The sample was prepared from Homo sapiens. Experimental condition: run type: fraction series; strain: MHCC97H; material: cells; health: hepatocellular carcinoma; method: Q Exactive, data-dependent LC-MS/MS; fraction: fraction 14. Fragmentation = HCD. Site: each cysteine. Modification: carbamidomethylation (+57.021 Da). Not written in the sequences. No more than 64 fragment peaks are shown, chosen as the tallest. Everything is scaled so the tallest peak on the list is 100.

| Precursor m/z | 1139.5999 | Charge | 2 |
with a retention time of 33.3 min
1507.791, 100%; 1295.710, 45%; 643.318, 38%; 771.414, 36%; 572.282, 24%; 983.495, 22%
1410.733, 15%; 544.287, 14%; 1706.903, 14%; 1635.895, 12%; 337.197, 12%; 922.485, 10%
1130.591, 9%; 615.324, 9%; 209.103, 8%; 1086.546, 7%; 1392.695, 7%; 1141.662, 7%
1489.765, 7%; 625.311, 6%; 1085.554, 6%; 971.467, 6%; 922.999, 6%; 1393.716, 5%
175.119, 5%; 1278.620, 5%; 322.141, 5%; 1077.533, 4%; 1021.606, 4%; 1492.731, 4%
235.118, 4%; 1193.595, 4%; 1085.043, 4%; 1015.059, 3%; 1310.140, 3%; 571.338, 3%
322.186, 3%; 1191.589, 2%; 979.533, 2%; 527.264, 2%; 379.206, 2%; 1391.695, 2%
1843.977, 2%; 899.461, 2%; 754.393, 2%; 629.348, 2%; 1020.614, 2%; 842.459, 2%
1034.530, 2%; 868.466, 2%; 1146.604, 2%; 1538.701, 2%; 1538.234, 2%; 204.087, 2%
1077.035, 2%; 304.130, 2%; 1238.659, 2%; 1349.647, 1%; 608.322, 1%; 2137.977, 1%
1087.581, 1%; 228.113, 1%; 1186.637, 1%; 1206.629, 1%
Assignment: YSALHAKPN(deam)GLILQYGTAGFR (confidence 99%)
Mods: deamidation on N9 | Formula: C105H160N28O29 | Theoretical neutral mass: 2277.1906 Da | Explained intensity: 78% | Bonds covered: 11 of 20 | From protein: Phosphoacetylglucosamine mutase (PGM3, O95394) | Location: 9-29 | Taxon: Homo sapiens | Neutral mass: 2277.185 Da | Order not fixed by the main ion series: Y1-A3, G10-Y15, G16-A18
Peak annotations: [(175.119, "y1"), (209.103, "internal-HA"), (304.130, "b3-H2O"), (322.141, "b3"), (322.186, "y2"), (337.197, "internal-HAK"), (379.206, "y3"), (544.287, "a5"), (572.282, "b5"), (608.322, "y6"), (615.324, "a6"), (625.311, "b6-H2O"), (643.318, "b6"), (754.393, "y14 2+"), (771.414, "b7"), (868.466, "b8"), (922.485, "y17 2+"), (983.495, "b9"), (1130.591, "parent-H2O 2+"), (1295.710, "y12"), (1393.716, "y13-NH3"), (1410.733, "y13"), (1489.765, "y14-H2O"), (1507.791, "y14"), (1635.895, "y15"), (1706.903, "y16"), (1843.977, "y17")]